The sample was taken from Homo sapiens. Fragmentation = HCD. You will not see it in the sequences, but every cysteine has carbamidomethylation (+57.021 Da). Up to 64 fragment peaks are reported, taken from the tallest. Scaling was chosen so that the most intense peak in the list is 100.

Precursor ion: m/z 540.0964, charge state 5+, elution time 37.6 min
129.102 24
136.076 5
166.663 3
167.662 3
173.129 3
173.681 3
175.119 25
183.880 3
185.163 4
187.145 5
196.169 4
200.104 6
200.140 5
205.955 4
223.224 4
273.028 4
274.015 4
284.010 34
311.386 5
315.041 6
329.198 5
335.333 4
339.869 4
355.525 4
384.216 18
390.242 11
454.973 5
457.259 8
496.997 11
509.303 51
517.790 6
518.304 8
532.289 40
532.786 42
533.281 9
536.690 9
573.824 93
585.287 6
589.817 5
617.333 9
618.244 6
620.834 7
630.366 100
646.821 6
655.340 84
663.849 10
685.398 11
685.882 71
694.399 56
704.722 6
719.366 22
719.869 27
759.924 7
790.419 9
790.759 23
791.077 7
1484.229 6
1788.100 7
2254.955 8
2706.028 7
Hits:
1. KAQAGEGVRPSPMQLELRMVQSKR | very likely
Elemental formula: C113H198N38O34S2
Calculated mass: 2695.4374 Da
Precursor error: +3.0 ppm
Cleavages seen: 11 of 23
Protein: Pyridoxal kinase (PDXK, O00764)
Residues: 275-298
Stretches of unproven order: K1-A2, A4-E6, G7-P12, L17-V20, S22-K23
Peaks accounted for:
175.119  y1
390.242  y3
518.304  y4
509.303  y8^2
339.869  y8^3
573.824  y9^2
630.366  y10^2
694.399  y11^2
759.924  y12^2
704.722  y18^3
790.419  y21^3
200.140  b2
589.817  b12^2
655.340  b13^2
719.366  b14^2
685.398  y11-H2O^2
685.882  y11-NH3^2
532.289  b11-H2O^2
646.821  b13-NH3^2
536.690  precursor-NH3^5
200.104  int AQ
532.786  b11-H2O^2 iso1
719.869  b14^2 iso1
790.759  y21^3 iso1